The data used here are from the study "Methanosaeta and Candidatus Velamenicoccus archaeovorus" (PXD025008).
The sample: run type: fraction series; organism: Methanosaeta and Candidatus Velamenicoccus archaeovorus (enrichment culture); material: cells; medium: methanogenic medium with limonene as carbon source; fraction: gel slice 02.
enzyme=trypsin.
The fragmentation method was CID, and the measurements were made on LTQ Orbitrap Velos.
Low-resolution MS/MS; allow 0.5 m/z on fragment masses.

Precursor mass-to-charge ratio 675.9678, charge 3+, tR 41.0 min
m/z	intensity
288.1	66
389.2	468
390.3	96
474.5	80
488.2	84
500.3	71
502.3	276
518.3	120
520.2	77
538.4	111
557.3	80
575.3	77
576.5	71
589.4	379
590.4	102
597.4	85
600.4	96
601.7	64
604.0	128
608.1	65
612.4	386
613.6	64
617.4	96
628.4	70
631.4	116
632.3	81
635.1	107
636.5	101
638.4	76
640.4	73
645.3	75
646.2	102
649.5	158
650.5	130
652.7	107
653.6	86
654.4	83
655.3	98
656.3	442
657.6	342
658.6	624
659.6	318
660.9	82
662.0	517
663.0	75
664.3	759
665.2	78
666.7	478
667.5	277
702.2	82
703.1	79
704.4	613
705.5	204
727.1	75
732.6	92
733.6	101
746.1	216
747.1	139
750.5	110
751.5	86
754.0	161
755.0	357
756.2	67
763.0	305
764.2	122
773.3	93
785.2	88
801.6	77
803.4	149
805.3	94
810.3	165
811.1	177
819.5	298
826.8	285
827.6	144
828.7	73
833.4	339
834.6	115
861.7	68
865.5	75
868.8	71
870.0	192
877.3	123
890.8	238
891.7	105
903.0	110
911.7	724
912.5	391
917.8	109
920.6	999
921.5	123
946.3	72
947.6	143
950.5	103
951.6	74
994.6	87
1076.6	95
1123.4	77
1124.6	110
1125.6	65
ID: SVSDEGVEM(ox)ENEDSLTLR
Confidence: 0.99
Other candidates: none
Calculated monoisotopic mass: 2024.8844 Da
Error: -1.4 ppm
Share of listed intensity explained: 39%
Measured neutral mass: 2024.882 Da
Identified fragments: 920.6: y16(2+); 704.4: y6; 662.0: b12(2+); 389.2: y3; 656.3: b7-H2O; 612.4: y10(2+); 589.4: y5; 755.0: y13(2+); 833.4: y7; 763.0: b14(2+); 819.5: y14(2+) or b15(2+); 502.3: y4; 705.5: y6+i; 870.0: b16(2+); 754.0: b14-H2O(2+); 803.4: b8; 947.6: y8; 518.3: b5; 590.4: y5+i; 390.3: y3+i; 1076.6: y9; 597.4: b11(2+); 557.3: b6-H2O; 575.3: b6; 500.3: b5-H2O